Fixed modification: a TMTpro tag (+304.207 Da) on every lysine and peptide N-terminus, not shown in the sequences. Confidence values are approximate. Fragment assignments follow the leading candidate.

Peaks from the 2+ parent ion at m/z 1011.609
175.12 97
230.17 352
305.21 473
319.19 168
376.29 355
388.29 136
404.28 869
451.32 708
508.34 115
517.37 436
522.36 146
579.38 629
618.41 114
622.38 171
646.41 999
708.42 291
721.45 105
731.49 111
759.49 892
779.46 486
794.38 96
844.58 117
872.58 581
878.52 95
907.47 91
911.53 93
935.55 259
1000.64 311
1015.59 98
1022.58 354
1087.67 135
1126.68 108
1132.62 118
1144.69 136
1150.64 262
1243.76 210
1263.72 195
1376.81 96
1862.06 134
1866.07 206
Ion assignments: {"451.32": "y1", "522.36": "y2", "579.38": "y3", "708.42": "y4", "779.46": "y5", "878.52": "y6", "935.55": "y7", "1022.58": "y8", "1150.64": "y9", "1263.72": "y10", "1376.81": "y11", "404.28": "b1", "517.37": "b2", "646.41": "b3", "759.49": "b4", "872.58": "b5", "1000.64": "b6", "1087.67": "b7", "1144.69": "b8", "1243.76": "b9", "1132.62": "y9-H2O", "1126.68": "b8-H2O", "376.29": "a1", "618.41": "a3", "731.49": "a4", "844.58": "a5", "305.21": "cleaved tag"}
Rank 1: VLELIQSGVAEGAK
Confidence: very strong
Calculated mass: 2021.2018 Da | Explained intensity: 84% | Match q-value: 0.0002 | Organism: Mus musculus | Observed mass: 2021.203 Da | Order not shown by the fragments: none

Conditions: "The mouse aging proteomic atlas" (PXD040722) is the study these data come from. Sample origin: Mus musculus. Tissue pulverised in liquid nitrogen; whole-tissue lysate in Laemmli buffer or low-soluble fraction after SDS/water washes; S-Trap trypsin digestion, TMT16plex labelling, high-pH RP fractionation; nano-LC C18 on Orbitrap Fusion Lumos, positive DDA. Sample conditions: strain: C57BL/6J; genotype: wild type; mixed in run: ages 6, 15, 24 and 30 months. enzyme=trypsin. The mass spectrometer used for acquisition was Orbitrap Fusion Lumos.